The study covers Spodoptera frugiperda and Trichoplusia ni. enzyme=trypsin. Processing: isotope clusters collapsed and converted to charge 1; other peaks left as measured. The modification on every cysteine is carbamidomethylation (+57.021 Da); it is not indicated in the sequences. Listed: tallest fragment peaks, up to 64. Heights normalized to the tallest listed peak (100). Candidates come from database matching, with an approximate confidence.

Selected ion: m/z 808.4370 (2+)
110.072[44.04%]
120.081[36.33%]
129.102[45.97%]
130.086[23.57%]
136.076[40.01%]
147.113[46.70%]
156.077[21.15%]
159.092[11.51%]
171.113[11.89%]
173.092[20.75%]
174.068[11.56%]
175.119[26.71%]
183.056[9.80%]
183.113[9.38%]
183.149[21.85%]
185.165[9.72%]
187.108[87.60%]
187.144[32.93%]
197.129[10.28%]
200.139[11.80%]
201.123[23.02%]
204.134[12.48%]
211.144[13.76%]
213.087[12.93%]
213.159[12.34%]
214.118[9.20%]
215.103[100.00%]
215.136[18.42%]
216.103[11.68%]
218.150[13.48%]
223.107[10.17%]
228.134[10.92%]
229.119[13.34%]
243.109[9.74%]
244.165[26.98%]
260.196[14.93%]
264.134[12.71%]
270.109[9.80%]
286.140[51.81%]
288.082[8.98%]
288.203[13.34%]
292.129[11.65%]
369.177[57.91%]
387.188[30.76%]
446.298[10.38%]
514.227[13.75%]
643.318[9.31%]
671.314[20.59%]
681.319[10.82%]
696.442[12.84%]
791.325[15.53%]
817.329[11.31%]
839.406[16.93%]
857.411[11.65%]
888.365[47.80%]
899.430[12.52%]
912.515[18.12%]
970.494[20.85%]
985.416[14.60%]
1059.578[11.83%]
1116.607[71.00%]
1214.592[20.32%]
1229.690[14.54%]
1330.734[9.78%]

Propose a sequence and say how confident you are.
- DVATIGFSEHLSVLK - 0.99

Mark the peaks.
y1 (147.113) | y2 (260.196) | y4 (446.298) | y6 (696.442) | y8 (912.515) | y9 (1059.578) | y10 (1116.607) | y11 (1229.690) | y12 (1330.734) | b2 (215.103) | b3 (286.140) | b4 (387.188) | y1-H2O (129.102) | y1-NH3 (130.086) | b4-H2O (369.177) | a2 (187.108) | internal VA (171.113) | internal AT (173.092) | internal LS-H2O (183.113) | internal VL-CO (185.165) | internal LS (201.123) | internal VL (213.159) | internal GFS (292.129) | Imm-H (110.072) | Imm-F (120.081)

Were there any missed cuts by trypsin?
None were missed.

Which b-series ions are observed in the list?
b2, b3 and b4.